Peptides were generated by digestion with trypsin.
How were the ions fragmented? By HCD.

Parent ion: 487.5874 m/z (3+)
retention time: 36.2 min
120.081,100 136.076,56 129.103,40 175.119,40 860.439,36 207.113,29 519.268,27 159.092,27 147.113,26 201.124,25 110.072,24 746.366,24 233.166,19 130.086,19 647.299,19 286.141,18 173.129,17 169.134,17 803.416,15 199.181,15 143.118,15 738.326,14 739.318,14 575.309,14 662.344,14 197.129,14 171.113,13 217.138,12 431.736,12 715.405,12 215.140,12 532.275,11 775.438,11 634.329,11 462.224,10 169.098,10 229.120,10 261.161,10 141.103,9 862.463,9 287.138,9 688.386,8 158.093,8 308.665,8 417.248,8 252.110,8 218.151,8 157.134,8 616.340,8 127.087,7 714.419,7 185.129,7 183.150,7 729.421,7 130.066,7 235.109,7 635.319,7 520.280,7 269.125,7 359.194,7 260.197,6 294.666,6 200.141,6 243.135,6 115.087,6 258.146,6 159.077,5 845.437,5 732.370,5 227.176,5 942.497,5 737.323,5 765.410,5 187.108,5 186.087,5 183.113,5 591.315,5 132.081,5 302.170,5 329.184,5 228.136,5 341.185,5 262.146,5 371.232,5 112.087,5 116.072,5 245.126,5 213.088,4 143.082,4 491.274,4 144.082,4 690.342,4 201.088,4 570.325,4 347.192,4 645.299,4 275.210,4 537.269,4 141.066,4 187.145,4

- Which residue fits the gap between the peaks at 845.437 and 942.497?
  Observed difference: 97.060. Matching residue: proline (P). Residue mass: 97.053.

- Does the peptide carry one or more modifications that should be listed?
  Negative.

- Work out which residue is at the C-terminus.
  R, that is, arginine.

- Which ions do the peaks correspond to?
  175.119 y1 +R, 417.248 y3 +IE, 532.275 y4 +D, 647.299 y5 +D, 746.366 y6 +V, 845.437 y7 +V, 942.497 y8 +P, 252.110 b2 +NH, 519.268 b5 +GPI, 308.665 b6²⁺ +P, 158.093 y1-NH3, 287.138 y2-NH3, 635.319 b12-NH3²⁺, 491.274 a5, 110.072 immonium H, 112.087 immonium R-NH3

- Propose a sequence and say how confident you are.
  NHGPIPVVDDIER 99%
Probably co-isolated: LGDLLDEAK [z=2] - 147.113 y1, 171.113 b2, 218.151 y2, 286.141 b3, 347.192 y3, 462.224 y4, 575.309 y5, 688.386 y6, 803.416 y7, 860.439 y8